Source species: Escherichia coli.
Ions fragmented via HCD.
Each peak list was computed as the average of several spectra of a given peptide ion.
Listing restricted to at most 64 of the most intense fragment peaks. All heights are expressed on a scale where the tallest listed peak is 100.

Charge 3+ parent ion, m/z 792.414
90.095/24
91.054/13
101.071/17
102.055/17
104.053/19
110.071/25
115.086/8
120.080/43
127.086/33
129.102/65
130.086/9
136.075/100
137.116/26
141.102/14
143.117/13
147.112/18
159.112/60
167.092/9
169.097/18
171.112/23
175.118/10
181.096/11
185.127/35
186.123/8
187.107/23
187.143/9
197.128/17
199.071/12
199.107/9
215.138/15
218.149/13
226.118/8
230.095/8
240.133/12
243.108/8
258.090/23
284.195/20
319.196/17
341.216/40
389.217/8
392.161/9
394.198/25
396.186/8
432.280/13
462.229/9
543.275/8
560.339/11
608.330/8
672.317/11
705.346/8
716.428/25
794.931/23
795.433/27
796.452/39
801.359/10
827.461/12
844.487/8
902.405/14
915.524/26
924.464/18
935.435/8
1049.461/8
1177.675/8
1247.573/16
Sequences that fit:
1. MPYK[Label:13C(6)15N(2)]GDNINGAYKAQGVQLTAK (90%)
Mods: a heavy SILAC label on K4
Calculated mass: 2374.2195 Da
Intensity explained: 34%
Fragment assignments:
mz,ion
101.071,imm. Q
104.053,imm. M
129.102,y1-H2O
130.086,y1-NH3
136.075,imm. Y
147.112,y1
218.149,y2
243.108,int(NGA)
319.196,y3
341.216,int(VQL)
392.161,b3
432.280,y4
560.339,y5
716.428,y7
827.461,y8-NH3
844.487,y8
915.524,y9